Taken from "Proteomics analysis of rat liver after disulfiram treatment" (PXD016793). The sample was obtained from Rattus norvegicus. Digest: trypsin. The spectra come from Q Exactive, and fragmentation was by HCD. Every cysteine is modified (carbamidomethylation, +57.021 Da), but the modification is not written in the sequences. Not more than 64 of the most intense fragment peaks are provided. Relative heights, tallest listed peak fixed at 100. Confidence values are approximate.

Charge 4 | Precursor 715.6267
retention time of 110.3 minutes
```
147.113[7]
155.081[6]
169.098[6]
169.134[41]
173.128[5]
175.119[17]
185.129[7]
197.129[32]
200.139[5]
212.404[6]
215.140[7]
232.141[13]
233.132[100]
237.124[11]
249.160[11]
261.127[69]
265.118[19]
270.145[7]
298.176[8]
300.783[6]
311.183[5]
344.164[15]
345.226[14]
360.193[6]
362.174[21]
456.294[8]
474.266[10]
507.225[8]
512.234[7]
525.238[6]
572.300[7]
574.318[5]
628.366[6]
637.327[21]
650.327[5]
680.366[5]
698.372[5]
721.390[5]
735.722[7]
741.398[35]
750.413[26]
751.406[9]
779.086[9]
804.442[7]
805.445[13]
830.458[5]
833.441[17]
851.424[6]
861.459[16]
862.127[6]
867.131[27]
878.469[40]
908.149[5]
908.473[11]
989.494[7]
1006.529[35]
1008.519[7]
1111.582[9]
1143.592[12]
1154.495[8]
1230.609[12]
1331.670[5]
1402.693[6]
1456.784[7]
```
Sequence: M[Oxidation]LTYLPGRPIAEVATSHQQLYEIGR
Conf.: 0.99
Modifications: oxidation on M1; Molecular formula: C127H203N35O38S; Precursor mass error: +1.0 ppm; Intensity explained: 75%; Cleavages seen: 18 of 24; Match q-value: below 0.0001; Observed mass: 2858.478 Da; Residues the ladder does not order: M1-L2, P6-I10, A11-E12
Matched peaks: y1 at 175.12, y2 at 232.14, y3 at 345.23, y4 at 474.27, y5 at 637.33, y6 at 750.41, y7 at 878.47, y8 at 1006.53, y9 at 1143.59, y9(2+) at 572.30, y10 at 1230.61, y11 at 1331.67, y12 at 1402.69, y13(2+) at 751.41, y15(2+) at 851.42, y20(2+) at 1111.58, y20(3+) at 741.40, y21(3+) at 779.09, y22(3+) at 833.44, y23(3+) at 867.13, b2 at 261.13, b3 at 362.17, b4 at 525.24, y7-NH3 at 861.46, y8-NH3 at 989.49, b2-CH4SO at 197.13, b3-CH4SO at 298.18, b3-H2O at 344.16, b4-H2O at 507.23, a2 at 233.13, int(PG) at 155.08, int(IA) at 185.13, int(LT) at 215.14, int(TY-CO) at 237.12, int(TY) at 265.12, int(PGR) at 311.18